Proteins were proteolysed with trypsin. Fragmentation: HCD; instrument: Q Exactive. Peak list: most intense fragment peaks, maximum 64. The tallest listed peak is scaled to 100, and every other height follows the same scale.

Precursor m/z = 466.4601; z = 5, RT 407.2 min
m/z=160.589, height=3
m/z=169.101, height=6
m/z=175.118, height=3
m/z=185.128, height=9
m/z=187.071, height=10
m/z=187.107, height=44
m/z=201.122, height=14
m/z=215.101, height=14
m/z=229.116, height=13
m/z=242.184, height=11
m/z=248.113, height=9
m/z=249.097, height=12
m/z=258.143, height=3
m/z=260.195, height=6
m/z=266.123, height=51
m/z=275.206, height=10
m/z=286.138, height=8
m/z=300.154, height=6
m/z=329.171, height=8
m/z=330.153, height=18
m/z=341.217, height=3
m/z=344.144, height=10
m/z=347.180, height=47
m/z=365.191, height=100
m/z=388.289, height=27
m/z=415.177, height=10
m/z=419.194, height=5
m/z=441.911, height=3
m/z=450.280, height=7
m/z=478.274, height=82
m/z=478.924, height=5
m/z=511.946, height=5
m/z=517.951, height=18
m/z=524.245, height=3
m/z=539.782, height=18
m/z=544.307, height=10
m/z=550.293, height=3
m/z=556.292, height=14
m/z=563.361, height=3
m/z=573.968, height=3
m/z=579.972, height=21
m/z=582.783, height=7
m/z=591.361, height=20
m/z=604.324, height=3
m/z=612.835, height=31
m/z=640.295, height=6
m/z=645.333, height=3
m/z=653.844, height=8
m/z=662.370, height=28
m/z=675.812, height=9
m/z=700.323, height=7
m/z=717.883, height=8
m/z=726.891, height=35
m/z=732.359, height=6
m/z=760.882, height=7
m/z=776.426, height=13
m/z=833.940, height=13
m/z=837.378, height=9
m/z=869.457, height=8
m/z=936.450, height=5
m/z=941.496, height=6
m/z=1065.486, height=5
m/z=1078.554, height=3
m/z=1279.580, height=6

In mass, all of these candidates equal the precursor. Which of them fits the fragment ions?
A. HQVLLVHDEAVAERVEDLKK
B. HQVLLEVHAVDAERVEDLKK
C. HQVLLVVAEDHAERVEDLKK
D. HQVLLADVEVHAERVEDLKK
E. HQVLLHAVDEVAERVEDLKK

D. Matched ions (b and y): 9 for A, 9 for B, 10 for C, 17 for D and 9 for E.

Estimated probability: 99%
Assigned peaks: 275.206 y2, 388.289 y3, 544.307 y9^2+, 612.835 y10^2+, 662.370 y11^2+, 441.911 y11^3+, 726.891 y12^2+, 776.426 y13^2+, 517.951 y13^3+, 833.940 y14^2+, 556.292 y14^3+, 869.457 y15^2+, 579.972 y15^3+, 266.123 b2, 365.191 b3, 478.274 b4, 591.361 b5, 604.324 y10-NH3^2+, 717.883 y12-H2O^2+, 248.113 b2-H2O, 249.097 b2-NH3, 347.180 b3-H2O, 450.280 a4, 563.361 a5, 185.128 LA internal, 187.071 AD internal, 187.107 DV-CO internal, 201.122 VE-CO internal, 215.101 DV internal, 229.116 VE internal, 242.184 LK internal, 286.138 ADV internal, 300.154 LAD internal, 341.217 QVL internal, 344.144 DVE internal, 415.177 ADVE internal